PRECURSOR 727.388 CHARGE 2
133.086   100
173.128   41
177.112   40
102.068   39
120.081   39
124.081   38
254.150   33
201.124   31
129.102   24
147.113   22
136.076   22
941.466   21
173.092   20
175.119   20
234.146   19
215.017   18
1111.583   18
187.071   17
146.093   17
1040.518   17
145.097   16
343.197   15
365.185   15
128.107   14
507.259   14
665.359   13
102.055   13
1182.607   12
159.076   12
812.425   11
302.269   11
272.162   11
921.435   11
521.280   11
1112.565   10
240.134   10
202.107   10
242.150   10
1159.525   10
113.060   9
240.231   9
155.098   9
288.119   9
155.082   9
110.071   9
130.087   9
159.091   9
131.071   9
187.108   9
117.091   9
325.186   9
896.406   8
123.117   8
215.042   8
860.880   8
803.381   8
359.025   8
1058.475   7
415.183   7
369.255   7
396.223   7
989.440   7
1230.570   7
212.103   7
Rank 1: ATVAAVEFGNFSLK 99%
Modifications: none | Chemical formula: C67H104N16O20 | Calculated monoisotopic mass: 1452.7613 Da | Matched intensity: 30% | Cleavages seen: 7 of 13 | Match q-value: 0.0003 | Protein: Asn/thr-rich large protein family protein (Esi_0024_0055, D8LJ44) | Taxon: Ectocarpus siliculosus | Stretches of unproven order: A1-T2, A5-V6, G9-L13
Matched peaks:
ion	m/z
immonium E	102.055
immonium F	120.081
y1-H2O+	129.102
y1-NH3+	130.087
a2+	145.097
y1+	147.113
b2-H2O+	155.082
b2+	173.092
internal VAA	242.150
b3-H2O+	254.150
b3+	272.162
b4-H2O+	325.186
b4+	343.197
b5-H2O+	396.223
y6+	665.359
y7+	812.425
y8+	941.466
y10+	1111.583
y11+	1182.607

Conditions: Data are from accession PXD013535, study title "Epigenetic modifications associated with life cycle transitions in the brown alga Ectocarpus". The sample comes from Ectocarpus siliculosus. Experimental condition: strain: Ec32; material: histones from isolated nuclei; extract: acid-extracted histones, SDS-PAGE gel band, protease digest. Digestion of the proteins employed trypsin. Note that the data were acquired on Q Exactive HF-X with HCD fragmentation.